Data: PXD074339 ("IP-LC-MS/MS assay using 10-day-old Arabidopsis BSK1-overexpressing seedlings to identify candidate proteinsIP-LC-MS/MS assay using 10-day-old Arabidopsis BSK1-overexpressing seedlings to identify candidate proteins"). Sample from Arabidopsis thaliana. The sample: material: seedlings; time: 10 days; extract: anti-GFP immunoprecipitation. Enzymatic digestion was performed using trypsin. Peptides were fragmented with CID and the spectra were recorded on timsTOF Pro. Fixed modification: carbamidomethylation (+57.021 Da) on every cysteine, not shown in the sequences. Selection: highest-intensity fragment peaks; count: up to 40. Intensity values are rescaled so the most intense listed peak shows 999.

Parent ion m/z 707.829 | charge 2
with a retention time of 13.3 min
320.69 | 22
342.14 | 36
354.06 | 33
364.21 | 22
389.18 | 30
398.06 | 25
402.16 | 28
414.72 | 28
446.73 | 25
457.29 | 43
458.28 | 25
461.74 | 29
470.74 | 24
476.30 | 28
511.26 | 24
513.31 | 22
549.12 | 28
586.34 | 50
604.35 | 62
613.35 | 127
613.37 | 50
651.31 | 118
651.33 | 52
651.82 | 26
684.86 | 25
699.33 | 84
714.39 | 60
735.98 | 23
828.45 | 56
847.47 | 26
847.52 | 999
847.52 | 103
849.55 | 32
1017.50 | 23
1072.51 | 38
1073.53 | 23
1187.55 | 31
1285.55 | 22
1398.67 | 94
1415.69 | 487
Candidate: LNDDENTHISTR (prob. 0.90)
Modifications: none
Calculated mass: 1413.6484 Da
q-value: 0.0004
Residues the ladder does not order: D4-E5, H8-R12
Labelled peaks: y7++ 414.72, y4-H2O+ 458.28, y5+ 613.35, y11++ 651.31, precursor-NH3++ 699.33, y6+ 714.39, y7+ 828.45, y9+ 1072.51, y10+ 1187.55